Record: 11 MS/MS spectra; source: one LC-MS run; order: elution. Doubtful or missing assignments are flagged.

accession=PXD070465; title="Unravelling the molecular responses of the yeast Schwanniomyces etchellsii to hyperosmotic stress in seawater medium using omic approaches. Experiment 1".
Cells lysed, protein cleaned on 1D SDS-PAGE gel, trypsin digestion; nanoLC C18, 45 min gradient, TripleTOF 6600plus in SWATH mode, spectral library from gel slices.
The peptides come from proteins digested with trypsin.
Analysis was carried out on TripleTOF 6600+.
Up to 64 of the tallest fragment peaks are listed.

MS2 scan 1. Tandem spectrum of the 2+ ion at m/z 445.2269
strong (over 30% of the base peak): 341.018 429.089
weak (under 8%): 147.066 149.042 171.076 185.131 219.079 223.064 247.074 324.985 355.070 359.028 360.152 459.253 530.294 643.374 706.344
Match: DMIAPSQK - 90%
Error: +2.0 ppm
Share of listed intensity explained: 12%
Bond coverage: 3 of 7
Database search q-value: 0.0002
Fragment ions: a2+ = 219.079; b2+ = 247.074; b3+ = 360.152; y4+ = 459.253; y5+ = 530.294; y6+ = 643.374

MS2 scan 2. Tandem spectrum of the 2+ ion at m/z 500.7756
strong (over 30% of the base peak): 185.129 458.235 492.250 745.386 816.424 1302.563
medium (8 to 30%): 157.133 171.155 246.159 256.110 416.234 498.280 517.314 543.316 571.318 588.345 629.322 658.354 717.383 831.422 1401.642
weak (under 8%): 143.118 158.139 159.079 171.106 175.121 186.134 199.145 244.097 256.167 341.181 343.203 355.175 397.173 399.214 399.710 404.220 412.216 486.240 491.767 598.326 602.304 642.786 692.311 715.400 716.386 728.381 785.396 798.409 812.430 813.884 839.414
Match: ALASSLPDAR - 99%
Error: +1.7 ppm
Share of listed intensity explained: 49%
Bond coverage: 7 of 9
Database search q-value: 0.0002
Fragment ions: a2+ = 157.133; a2+ isotope = 158.139; int(AS) = 159.079; y1+ = 175.121; b2+ = 185.129; b2+ isotope = 186.134; y2+ = 246.159; b3+ = 256.167; b4+ = 343.203; y8-H2O++ = 399.710; b5-H2O+ = 412.216; y4+ = 458.235; precursor-H2O++ = 491.767; b6+ = 543.316; y5+ = 571.318; y6+ = 658.354; y7+ = 745.386; y8-H2O+ = 798.409; y8+ = 816.424

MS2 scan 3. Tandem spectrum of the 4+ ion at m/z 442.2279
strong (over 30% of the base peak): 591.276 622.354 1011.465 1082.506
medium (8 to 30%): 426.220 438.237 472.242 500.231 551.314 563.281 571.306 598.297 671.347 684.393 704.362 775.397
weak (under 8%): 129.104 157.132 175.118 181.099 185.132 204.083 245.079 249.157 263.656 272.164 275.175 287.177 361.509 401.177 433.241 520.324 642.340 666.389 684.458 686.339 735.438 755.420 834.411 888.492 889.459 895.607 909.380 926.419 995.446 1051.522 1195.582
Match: VKDEVLAC(cam)YDELRR - 99%
Error: -0.2 ppm
Share of listed intensity explained: 51%
Bond coverage: 7 of 13
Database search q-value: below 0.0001
Fragment ions: y1+ = 175.118; y4++ = 287.177; y8+++ = 361.509; y6++ = 426.220; b4+ = 472.242; b5+ = 571.306; y9++ = 598.297; b6-H2O+ = 666.389; y5-NH3+ = 671.347; b6+ = 684.393; b7+ = 755.420; y6-NH3+ = 834.411; y7+ = 1011.465; y8+ = 1082.506; y9+ = 1195.582

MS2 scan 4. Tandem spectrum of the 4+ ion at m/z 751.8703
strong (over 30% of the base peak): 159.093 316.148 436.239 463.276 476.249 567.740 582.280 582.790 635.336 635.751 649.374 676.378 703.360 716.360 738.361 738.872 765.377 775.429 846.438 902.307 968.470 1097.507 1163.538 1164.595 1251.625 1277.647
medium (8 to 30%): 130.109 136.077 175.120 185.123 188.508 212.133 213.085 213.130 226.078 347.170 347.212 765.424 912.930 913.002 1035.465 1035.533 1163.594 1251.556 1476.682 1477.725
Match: HDNRAPSGSLQPPATPQSSDWVVTPTMK - 60%
Fragment ions: W immonium = 159.093; y4+ = 476.249; b11++ = 582.280; y6+ = 676.378; y13++ = 738.361; b15++ = 765.377; y7+ = 775.429; b18-NH3++ = 912.930; b11+ = 1163.538; y10+ = 1163.594

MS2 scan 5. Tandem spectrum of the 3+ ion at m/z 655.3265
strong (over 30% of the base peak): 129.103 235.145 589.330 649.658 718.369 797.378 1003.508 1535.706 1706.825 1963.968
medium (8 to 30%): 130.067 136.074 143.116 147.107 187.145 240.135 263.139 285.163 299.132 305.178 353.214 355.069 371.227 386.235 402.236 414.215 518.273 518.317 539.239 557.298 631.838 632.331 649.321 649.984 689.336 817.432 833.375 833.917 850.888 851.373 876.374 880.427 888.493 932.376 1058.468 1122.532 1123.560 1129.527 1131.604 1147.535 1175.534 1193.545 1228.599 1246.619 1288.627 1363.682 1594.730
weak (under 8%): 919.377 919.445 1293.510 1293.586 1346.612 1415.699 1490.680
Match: EKLTDDMKDAVEAVNSAK - 99%
Error: +0.4 ppm
Share of listed intensity explained: 60%
Bond coverage: 10 of 17
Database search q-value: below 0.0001
Fragment ions: y1-H2O+ = 129.103; b2-H2O+ = 240.135; y3+ = 305.178; b3-H2O+ = 353.214; b3+ = 371.227; y11-H2O++ = 557.298; y6+ = 589.330; precursor-H2O+++ = 649.321; precursor-NH3+++ = 649.658; y13++ = 689.336; y7+ = 718.369; y15++ = 797.378; y8+ = 817.432; b7+ = 833.375; y9+ = 888.493; y10+ = 1003.508; b9-H2O+ = 1058.468; b10-H2O+ = 1129.527; y11+ = 1131.604; b10+ = 1147.535; b11-H2O+ = 1228.599; b11+ = 1246.619; y16+ = 1706.825; precursor+ = 1963.968

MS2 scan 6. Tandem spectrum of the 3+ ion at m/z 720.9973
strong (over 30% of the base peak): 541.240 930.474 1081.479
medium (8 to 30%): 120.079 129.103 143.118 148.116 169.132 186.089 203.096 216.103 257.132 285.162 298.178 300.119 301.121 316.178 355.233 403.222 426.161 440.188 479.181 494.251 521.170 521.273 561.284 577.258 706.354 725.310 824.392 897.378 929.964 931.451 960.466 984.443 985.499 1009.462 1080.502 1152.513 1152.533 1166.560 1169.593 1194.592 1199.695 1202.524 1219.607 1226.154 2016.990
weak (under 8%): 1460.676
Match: ADFYEVVGQAPSGEESFSNK - 90%
Error: +2.5 ppm
Share of listed intensity explained: 40%
Bond coverage: 6 of 19
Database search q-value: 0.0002
Fragment ions: F immonium = 120.079; y1-H2O+ = 129.103; y8-H2O++ = 440.188; y10++ = 541.240; b6+ = 725.310; b7+ = 824.392; y8+ = 897.378; y9+ = 984.443; b9+ = 1009.462; b10+ = 1080.502; y10+ = 1081.479; y11+ = 1152.513

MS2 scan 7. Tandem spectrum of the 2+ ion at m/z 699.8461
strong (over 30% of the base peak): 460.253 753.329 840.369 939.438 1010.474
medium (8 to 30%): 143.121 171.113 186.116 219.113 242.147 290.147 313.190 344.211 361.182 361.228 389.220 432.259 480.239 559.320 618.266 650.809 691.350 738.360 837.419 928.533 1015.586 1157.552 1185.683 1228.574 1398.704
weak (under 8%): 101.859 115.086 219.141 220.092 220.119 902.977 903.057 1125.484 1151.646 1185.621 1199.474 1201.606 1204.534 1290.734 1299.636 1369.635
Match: VAAFAVSC(cam)LSSMR - 99%
Error: -1.4 ppm
Share of listed intensity explained: 65%
Bond coverage: 7 of 12
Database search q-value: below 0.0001
Fragment ions: b2+ = 171.113; int(AF) = 219.113; b3+ = 242.147; int(AAF) = 290.147; b4+ = 389.220; a5+ = 432.259; b5+ = 460.253; b6+ = 559.320; y6+ = 753.329; y7+ = 840.369; y8+ = 939.438; y9+ = 1010.474; y10+ = 1157.552; y11+ = 1228.574; y12+ = 1299.636

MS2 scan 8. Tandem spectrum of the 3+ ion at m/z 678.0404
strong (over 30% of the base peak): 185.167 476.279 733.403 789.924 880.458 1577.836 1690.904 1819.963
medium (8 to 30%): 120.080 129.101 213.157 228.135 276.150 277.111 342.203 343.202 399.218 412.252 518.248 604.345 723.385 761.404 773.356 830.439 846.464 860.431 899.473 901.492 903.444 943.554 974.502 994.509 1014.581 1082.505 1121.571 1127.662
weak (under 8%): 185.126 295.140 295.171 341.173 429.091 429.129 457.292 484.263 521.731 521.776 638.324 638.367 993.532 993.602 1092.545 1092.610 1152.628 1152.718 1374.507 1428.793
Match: IVELGGDKVQIFEQSLTR - 90%
Error: -0.3 ppm
Share of listed intensity explained: 49%
Bond coverage: 7 of 17
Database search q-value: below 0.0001
Fragment ions: F immonium = 120.080; a2+ = 185.167; b2+ = 213.157; int(VQ) = 228.135; b3+ = 342.203; y4+ = 476.279; y5+ = 604.345; y12-H2O++ = 723.385; y7+ = 880.458; y16-H2O++ = 901.492; y8+ = 993.532; b13+ = 1428.793; y14+ = 1577.836; y15+ = 1690.904; y16+ = 1819.963

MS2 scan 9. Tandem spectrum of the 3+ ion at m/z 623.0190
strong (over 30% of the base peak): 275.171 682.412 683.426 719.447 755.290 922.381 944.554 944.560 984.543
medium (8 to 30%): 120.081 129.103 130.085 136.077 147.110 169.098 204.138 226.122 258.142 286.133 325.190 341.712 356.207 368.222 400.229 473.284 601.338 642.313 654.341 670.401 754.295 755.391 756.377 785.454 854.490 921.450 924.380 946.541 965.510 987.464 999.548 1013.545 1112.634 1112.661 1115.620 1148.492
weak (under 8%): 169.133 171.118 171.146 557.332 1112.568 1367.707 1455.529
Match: LGDIVSSLVETAPPVELK - 60%
Fragment ions: y1-H2O+ = 129.103; y1-NH3+ = 130.085; y1+ = 147.110; a3+ = 258.142; y6++ = 341.712; y7-H2O++ = 368.222; b7-H2O+ = 654.341; y6+ = 682.412; b8+ = 785.454; y8+ = 854.490; b10+ = 1013.545

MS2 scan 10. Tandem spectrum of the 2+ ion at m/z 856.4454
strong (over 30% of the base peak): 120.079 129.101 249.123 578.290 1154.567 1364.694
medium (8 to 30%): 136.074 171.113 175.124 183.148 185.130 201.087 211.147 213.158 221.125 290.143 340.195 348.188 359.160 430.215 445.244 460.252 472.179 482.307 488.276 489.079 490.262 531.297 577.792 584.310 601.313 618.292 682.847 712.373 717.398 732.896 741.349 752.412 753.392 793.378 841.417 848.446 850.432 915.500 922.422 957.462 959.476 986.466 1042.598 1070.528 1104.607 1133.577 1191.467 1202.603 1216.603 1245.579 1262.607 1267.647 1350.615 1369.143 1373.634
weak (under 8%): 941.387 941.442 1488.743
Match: TFVPLPASFFDAPFR - 90%
Error: -0.4 ppm
Share of listed intensity explained: 36%
Bond coverage: 5 of 14
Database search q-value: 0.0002
Fragment ions: F immonium = 120.079; a2+ = 221.125; b2+ = 249.123; b3+ = 348.188; b4+ = 445.244; y10++ = 577.792; y12++ = 682.847; y8+ = 986.466; y10+ = 1154.567; y11+ = 1267.647; y12+ = 1364.694

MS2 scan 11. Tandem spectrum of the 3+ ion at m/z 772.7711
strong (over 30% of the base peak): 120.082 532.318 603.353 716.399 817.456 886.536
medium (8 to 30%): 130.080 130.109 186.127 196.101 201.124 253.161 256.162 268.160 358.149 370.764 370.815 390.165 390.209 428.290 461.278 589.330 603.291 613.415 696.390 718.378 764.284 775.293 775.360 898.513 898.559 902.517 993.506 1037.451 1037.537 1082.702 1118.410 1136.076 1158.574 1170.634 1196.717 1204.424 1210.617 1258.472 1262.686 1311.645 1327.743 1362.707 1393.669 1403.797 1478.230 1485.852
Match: VTFGDVVVVFGGGPVGLLAAAAATK - 90%
Error: +1.1 ppm
Share of listed intensity explained: 38%
Bond coverage: 8 of 24
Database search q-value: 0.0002
Fragment ions: F immonium = 120.082; b2+ = 201.124; y5+ = 461.278; y6+ = 532.318; y7+ = 603.353; b7+ = 718.378; b8+ = 817.456; y10+ = 886.536; b9-H2O+ = 898.513; y14+ = 1196.717